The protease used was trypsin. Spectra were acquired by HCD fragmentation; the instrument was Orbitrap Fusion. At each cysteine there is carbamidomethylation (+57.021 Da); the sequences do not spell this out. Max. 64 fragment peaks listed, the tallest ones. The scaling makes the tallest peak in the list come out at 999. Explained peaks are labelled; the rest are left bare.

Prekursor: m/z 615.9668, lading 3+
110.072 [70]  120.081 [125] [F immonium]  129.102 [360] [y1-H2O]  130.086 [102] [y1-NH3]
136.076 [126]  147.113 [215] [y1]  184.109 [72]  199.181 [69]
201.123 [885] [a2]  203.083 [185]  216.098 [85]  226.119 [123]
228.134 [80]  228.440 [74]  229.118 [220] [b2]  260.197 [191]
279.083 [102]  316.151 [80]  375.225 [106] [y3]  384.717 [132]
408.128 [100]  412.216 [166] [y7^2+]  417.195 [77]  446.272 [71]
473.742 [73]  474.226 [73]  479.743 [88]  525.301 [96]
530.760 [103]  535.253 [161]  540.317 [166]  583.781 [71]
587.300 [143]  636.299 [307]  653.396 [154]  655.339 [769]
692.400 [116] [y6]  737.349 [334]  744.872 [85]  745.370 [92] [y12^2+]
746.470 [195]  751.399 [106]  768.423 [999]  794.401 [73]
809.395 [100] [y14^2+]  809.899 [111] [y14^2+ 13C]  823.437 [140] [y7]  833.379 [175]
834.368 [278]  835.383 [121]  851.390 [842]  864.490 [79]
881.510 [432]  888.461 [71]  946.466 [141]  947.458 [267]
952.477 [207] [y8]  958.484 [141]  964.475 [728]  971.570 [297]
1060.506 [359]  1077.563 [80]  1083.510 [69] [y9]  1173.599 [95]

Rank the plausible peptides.
DIAGFKMMEMFGLVEK, probability 99%

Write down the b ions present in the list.
b2.

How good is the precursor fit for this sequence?
Theory gives m/z 615.9698; the error is then -4.8 ppm.

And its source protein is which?
Collagen alpha-1(XIV) chain (Col14a1, A6HRH1), residues 1224 to 1239; it is shared, with other genes numbering 1.

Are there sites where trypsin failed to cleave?
missed=1; after K6.